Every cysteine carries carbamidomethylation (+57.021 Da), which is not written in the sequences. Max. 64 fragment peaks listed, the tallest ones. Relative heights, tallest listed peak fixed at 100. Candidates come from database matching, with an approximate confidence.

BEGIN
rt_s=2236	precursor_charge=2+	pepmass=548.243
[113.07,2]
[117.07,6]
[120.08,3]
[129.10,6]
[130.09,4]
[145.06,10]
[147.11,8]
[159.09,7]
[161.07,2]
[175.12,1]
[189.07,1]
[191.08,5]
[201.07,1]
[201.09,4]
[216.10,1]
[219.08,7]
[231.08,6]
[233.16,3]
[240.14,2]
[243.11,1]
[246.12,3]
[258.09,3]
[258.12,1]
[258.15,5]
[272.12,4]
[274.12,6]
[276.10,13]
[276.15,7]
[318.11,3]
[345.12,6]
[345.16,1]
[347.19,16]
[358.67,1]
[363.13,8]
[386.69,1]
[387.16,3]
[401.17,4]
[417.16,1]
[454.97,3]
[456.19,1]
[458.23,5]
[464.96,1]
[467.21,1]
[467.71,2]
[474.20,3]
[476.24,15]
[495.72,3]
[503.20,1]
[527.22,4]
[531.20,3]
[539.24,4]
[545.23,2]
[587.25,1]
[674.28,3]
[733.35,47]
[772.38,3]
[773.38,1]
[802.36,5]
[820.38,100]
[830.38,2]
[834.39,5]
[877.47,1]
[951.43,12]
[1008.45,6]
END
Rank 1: SGMSWAEAEK 99%
Mods: none | Molecular formula: C46H70N12O17S | Monoisotopic mass: 1094.4703 Da | Intensity explained: 84% | Bonds covered: 8 of 9 | Protein: C-type lectin domain family 10 member A (CLEC10A, Q8IUN9) | Position in protein: 198-207
Identified fragments:
147.11	y1+
276.15	y2+
347.19	y3+
476.24	y4+
733.35	y6+
820.38	y7+
951.43	y8+
1008.45	y9+
145.06	b2+
276.10	b3+
363.13	b4+
129.10	y1-H2O+
130.09	y1-NH3+
258.15	y2-H2O+
458.23	y4-H2O+
358.67	y6-NH3++
467.21	y8-H2O++
495.72	y9-H2O++
258.09	b3-H2O+
345.12	b4-H2O+
531.20	b5-H2O+
117.07	a2+
539.24	prec-H2O++
161.07	internal-GM-CO
189.07	internal-GM
191.08	internal-MS-CO
201.07	internal-MS-H2O
201.09	internal-AE
219.08	internal-MS
246.12	internal-SW-CO
272.12	internal-AEA
274.12	internal-SW
345.16	internal-SWA
387.16	internal-WAE
401.17	internal-AEAE
474.20	internal-SWAE
159.09	imm. W

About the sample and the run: Sample from Homo sapiens. The technique used to fragment the peptides was HCD.